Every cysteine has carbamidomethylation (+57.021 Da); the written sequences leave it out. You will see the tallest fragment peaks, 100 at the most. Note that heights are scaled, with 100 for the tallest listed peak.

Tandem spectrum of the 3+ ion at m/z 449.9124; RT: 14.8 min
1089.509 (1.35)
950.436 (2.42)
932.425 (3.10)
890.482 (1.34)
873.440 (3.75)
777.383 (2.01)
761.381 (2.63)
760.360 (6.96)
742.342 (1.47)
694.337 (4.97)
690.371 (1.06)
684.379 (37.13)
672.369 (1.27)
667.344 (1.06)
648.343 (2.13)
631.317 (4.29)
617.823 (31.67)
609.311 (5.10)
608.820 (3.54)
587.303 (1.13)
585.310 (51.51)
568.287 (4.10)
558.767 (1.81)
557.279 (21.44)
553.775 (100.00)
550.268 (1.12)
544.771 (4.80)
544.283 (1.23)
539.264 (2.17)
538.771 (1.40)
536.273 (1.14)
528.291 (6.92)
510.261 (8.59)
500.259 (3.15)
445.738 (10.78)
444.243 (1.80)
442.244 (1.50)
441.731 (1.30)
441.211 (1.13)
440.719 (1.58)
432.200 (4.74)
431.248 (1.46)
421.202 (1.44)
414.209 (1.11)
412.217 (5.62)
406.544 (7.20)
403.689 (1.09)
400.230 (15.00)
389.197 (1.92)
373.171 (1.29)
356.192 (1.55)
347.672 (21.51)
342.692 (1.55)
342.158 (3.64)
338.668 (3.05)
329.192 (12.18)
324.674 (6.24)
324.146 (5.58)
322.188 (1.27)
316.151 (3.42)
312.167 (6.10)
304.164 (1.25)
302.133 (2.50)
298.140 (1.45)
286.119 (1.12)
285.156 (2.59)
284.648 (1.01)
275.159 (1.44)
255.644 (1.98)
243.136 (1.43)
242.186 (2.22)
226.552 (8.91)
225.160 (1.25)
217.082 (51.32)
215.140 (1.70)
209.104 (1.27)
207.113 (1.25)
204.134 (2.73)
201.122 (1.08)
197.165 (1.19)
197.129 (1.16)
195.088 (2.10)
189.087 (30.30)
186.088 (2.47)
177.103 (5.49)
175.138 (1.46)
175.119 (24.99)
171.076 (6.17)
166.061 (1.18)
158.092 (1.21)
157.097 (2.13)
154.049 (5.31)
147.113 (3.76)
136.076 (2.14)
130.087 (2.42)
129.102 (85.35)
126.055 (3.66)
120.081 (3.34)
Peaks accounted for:
| m/z | ion |
|---|---|
| 158.092 | y1-NH3 |
| 175.119 | y1 |
| 225.160 | b2-NH3 |
| 242.186 | b2 |
| 304.164 | y2 |
| 324.674 | y5++ |
| 389.197 | y6++ |
| 412.217 | y10+++ |
| 445.738 | y7++ |
| 510.261 | y8++ |
| 544.283 | y4-NH3 |
| 544.771 | y9-H2O++ |
| 553.775 | y9++ |
| 587.303 | b10++ |
| 608.820 | y10-H2O++ |
| 609.311 | y10-NH3++ |
| 617.823 | y10++ |
| 631.317 | y5-NH3 |
| 648.343 | y5 |
| 760.360 | y6-NH3 |
| 777.383 | y6 |
| 873.440 | y7-NH3 |
| 1089.509 | y9-NH3 |
Proposed sequence: IKSEIESTRER
Probability correct: 99%
Not ruled out: none
Monoisotopic mass: 1346.7154 Da
Precursor mass error: -0.0 ppm
Explained intensity: 32%
Backbone bonds with an ion: 8 of 10
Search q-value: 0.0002
Protein match: Chromosome partition protein Smc (smc, H9UEK4)
Location: 907-917
Taxon: Fervidobacterium pennivorans
Observed mass: 1346.715 Da
Further peaks fit a co-eluting peptide: SEVGQAPGR (2+), giving b2 217.082, b3 316.151, y3 329.192, b4 373.171, y4 400.230, y5 528.291, y6 585.310, y7 684.379

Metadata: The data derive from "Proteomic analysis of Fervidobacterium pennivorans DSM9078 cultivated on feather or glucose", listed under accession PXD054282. This one is from Fervidobacterium pennivorans DSM 9078. Conditions of this sample: strain: DSM 9078; genome: CP003260. Peptides were generated by digestion with trypsin. Acquisition was done on Orbitrap Exploris 480.